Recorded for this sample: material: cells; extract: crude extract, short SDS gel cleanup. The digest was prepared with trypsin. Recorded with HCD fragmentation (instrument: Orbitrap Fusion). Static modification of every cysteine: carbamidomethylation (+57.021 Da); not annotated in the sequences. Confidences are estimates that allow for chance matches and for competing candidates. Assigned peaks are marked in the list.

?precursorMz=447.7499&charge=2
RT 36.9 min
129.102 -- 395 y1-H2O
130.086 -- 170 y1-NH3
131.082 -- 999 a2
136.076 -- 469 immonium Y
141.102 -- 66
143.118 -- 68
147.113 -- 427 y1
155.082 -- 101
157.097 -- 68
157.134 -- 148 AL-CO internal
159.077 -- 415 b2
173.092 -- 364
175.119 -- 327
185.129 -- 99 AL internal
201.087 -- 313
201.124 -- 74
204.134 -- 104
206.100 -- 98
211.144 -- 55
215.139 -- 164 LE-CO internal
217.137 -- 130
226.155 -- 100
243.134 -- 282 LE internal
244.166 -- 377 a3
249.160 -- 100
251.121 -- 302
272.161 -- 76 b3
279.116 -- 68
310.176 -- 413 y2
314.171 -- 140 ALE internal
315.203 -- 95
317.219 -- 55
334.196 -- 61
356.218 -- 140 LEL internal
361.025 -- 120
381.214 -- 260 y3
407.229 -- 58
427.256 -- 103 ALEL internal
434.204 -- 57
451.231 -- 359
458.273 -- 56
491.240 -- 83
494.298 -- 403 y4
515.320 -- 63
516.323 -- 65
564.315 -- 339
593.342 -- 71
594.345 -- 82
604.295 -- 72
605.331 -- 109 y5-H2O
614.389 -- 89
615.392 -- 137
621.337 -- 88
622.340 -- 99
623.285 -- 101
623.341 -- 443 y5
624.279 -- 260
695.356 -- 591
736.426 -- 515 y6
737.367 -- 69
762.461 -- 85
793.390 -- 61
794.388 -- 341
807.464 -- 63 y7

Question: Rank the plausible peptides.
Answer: SALELAYK (prob. 0.99)

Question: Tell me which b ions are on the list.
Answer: b2 and b3.

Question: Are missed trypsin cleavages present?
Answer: None were missed.

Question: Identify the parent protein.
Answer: Histidinol dehydrogenase (hisD, A0AA86DYF8, Sulfurospirillum multivorans), residues 86 to 93.

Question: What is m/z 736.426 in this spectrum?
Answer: The peak at m/z 736.426 is the ion y6, which here means the last 6 residues (LELAYK), charge 1+.